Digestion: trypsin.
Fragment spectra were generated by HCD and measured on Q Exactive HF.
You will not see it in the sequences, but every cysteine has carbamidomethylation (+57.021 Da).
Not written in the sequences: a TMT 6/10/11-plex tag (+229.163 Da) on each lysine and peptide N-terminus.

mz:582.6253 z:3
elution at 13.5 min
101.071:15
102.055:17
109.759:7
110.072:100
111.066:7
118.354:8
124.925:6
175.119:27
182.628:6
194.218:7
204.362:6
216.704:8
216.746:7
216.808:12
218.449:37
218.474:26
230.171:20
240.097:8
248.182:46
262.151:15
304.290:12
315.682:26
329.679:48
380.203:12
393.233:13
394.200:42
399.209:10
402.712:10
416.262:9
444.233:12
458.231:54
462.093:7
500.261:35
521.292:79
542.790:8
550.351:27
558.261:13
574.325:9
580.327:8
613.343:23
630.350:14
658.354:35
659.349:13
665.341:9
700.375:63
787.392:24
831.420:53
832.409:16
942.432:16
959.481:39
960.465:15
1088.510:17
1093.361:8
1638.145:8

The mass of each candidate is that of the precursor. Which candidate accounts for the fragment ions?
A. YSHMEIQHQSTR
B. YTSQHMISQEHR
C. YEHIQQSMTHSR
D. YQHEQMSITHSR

Selected: D, YQHEQMSITHSR. b and y ion matches: 2 for A, 2 for B, 5 for C and 16 for D.

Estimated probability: 99%
Ions assigned: y1 at 175.119, y2 at 262.151, y3 at 399.209, y4 at 500.261, y5 at 613.343, y6 at 700.375, y7 at 831.420, y8 at 959.481, y9 at 1088.510, b1 at 393.233, b2 at 521.292, b3 at 658.354, b3^2 at 329.679, b4 at 787.392, b4^2 at 394.200, b5^2 at 458.231, b7-H2O^2 at 558.261, a3 at 630.350, Q immonium at 101.071, E immonium at 102.055, H immonium at 110.072, whole tag at 230.171